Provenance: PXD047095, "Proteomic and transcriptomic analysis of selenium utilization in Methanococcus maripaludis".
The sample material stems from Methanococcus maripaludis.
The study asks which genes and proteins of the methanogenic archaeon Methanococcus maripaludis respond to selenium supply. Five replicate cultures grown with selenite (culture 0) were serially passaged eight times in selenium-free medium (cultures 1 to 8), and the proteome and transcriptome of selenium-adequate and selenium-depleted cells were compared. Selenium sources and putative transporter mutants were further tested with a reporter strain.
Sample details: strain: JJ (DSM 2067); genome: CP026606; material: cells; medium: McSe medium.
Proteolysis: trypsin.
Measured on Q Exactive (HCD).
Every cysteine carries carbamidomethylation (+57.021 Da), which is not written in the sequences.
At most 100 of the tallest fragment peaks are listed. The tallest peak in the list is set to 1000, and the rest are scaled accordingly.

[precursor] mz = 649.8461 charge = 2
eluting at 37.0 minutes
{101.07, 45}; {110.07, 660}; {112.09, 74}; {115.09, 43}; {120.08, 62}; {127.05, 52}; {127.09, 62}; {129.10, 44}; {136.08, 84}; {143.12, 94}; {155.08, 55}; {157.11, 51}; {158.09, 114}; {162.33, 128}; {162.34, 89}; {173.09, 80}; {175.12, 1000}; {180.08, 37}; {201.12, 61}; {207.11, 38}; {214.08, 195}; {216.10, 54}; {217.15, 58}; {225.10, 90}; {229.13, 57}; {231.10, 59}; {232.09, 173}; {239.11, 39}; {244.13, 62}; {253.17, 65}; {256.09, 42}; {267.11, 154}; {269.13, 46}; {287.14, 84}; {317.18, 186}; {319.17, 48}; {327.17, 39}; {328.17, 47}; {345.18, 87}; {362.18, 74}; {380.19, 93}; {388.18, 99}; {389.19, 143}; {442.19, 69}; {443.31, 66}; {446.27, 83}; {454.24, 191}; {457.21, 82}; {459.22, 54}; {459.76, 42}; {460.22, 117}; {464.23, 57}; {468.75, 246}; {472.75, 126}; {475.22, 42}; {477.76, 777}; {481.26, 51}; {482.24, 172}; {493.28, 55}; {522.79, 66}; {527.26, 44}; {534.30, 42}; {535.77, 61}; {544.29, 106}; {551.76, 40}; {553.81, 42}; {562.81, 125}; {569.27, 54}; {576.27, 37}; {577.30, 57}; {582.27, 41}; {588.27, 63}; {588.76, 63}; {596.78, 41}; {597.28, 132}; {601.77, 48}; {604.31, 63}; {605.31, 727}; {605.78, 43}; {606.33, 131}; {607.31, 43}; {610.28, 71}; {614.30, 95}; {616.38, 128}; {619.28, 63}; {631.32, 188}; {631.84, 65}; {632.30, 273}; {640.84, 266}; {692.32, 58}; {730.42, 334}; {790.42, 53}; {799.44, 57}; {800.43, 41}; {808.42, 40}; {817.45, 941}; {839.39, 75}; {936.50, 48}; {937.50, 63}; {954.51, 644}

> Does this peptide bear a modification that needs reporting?
No reportable modification.

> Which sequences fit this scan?
SSGIHSNGLSLAR [99%]

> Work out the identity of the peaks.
{"imm(H)": 110.07, "imm(R-NH3)": 112.09, "y1-H2O": 157.11, "y1-NH3": 158.09, "y1": 175.12, "int LS": 201.12, "b3-H2O": 214.08, "int HS": 225.10, "y2-NH3": 229.13, "b3": 232.09, "a4": 317.18, "b4-H2O": 327.17, "b4": 345.18, "y4": 446.27, "a5": 454.24, "b5-H2O": 464.23, "y9-H2O 2+": 468.75, "y9 2+": 477.76, "b5": 482.24, "y10 2+": 534.30, "y11-H2O 2+": 553.81, "y11 2+": 562.81, "b6": 569.27, "y12 2+": 606.33, "y6": 616.38, "prec-H2O 2+": 640.84, "y7": 730.42, "y8-H2O": 799.44, "y8-NH3": 800.43, "y8": 817.45, "y9-H2O": 936.50, "y9": 954.51}